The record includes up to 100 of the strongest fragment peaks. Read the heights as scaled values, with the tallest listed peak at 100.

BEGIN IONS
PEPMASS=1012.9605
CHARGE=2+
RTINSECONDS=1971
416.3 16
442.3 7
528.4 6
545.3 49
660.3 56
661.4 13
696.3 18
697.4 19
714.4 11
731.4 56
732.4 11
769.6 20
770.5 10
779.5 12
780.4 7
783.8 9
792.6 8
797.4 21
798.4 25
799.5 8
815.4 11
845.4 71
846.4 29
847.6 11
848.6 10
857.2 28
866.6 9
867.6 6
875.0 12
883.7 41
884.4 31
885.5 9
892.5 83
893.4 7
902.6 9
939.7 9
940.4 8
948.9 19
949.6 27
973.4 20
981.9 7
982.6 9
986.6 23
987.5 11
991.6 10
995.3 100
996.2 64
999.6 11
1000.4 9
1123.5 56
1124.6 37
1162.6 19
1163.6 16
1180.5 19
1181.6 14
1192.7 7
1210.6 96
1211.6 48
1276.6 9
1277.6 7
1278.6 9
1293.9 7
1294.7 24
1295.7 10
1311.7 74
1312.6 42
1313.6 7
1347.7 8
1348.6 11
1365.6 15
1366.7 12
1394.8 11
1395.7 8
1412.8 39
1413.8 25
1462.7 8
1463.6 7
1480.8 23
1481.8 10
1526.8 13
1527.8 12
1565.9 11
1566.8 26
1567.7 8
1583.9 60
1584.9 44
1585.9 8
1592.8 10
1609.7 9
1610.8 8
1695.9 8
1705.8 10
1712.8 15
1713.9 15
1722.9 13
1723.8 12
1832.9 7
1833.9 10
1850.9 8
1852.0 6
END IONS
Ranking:
- GAIAEGNTTSDYNADEIQR	near certain
Precursor error: -0.9 ppm
Backbone bonds with an ion: 16 of 18
Precursor neutral mass: 2023.906 Da
Marked peaks:
  416.3 y3
  442.3 b5
  528.4 y4-NH3
  545.3 y4
  660.3 y5
  661.4 y5 13C
  696.3 b8-H2O
  697.4 b8-NH3
  714.4 b8
  731.4 y6
  732.4 y6 13C
  792.6 y14^2+
  797.4 b9-H2O
  798.4 b9-NH3
  799.5 b9-NH3 13C
  815.4 b9
  845.4 y7
  846.4 y7 13C
  857.2 y15^2+
  884.4 b10-H2O
  885.5 b10-H2O 13C
  892.5 y16^2+
  902.6 b10
  948.9 y17^2+
  999.6 b11-H2O
  1000.4 b11-H2O 13C
  1123.5 y9
  1124.6 y9 13C
  1162.6 b12-H2O
  1163.6 b12-H2O 13C
  1180.5 b12
  1181.6 b12 13C
  1192.7 y10-H2O
  1210.6 y10
  1211.6 y10 13C
  1276.6 b13-H2O
  1294.7 b13
  1295.7 b13 13C
  1311.7 y11
  1312.6 y11 13C
  1347.7 b14-H2O
  1348.6 b14-NH3
  1365.6 b14
  1366.7 b14 13C
  1412.8 y12
  1413.8 y12 13C
  1462.7 b15-H2O
  1526.8 y13
  1527.8 y13 13C
  1583.9 y14
  1584.9 y14 13C
  1592.8 b16-NH3
  1609.7 b16
  1610.8 b16 13C
  1705.8 b17-NH3
  1712.8 y15
  1713.9 y15 13C
  1722.9 b17
  1723.8 b17 13C
  1832.9 b18-H2O
  1833.9 b18-NH3
  1850.9 b18
  1852.0 b18 13C

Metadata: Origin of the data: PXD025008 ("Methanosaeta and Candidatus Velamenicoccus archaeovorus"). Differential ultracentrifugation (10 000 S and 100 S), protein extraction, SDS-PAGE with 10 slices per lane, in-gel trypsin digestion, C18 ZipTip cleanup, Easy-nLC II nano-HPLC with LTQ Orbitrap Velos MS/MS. Sample details: run type: fraction series; organism: Methanosaeta and Candidatus Velamenicoccus archaeovorus (enrichment culture); material: cells; medium: methanogenic medium with limonene as carbon source; extract: 10 000 S pellet (10kS cells); fraction: gel slice 04. Digestion: trypsin. Instrument: LTQ Orbitrap Velos, CID. Fragment m/z values are accurate only to about 0.5.